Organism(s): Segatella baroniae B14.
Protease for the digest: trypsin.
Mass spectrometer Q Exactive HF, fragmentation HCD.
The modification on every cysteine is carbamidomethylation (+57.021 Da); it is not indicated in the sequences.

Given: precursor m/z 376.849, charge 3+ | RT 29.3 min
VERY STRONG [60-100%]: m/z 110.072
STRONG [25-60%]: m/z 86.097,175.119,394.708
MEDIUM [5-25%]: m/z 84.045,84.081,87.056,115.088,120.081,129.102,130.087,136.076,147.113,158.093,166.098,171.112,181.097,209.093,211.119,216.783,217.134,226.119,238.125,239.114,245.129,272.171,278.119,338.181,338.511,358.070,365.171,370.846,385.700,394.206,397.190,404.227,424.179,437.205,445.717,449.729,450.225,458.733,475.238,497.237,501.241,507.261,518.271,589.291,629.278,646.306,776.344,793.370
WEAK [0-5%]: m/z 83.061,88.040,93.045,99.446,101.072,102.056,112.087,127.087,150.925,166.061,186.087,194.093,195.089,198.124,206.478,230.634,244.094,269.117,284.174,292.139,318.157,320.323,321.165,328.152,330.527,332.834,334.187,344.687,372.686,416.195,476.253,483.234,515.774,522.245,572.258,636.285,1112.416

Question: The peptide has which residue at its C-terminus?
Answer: R, arginine.

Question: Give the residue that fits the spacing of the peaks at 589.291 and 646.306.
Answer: It works out to 57.015, which fits glycine (G) (residue mass 57.021).

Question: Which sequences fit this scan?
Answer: HTPFGNHYR
Confidence: confident

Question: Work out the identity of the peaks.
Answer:
* 175.12 = y1
* 338.18 = y2
* 475.24 = y3
* 238.13 = y3^2+
* 589.29 = y4
* 646.31 = y5
* 793.37 = y6
* 397.19 = y6^2+
* 445.72 = y7^2+
* 239.11 = b2
* 483.23 = b4
* 158.09 = y1-NH3
* 572.26 = y4-NH3
* 629.28 = y5-NH3
* 776.34 = y6-NH3
* 437.21 = y7-NH3^2+
* 318.16 = b3-H2O
* 522.25 = b5-H2O
* 636.29 = b6-H2O
* 211.12 = a2
* 370.85 = precursor-H2O^3+
* 217.13 = internal-PF-CO
* 245.13 = internal-PF
* 416.20 = internal-PFGN
* 87.06 = imm(N)
* 110.07 = imm(H)
* 112.09 = imm(R-NH3)
* 120.08 = imm(F)
* 136.08 = imm(Y)

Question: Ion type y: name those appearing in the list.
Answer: y1, y2, y3, y4, y5, y6 and y7.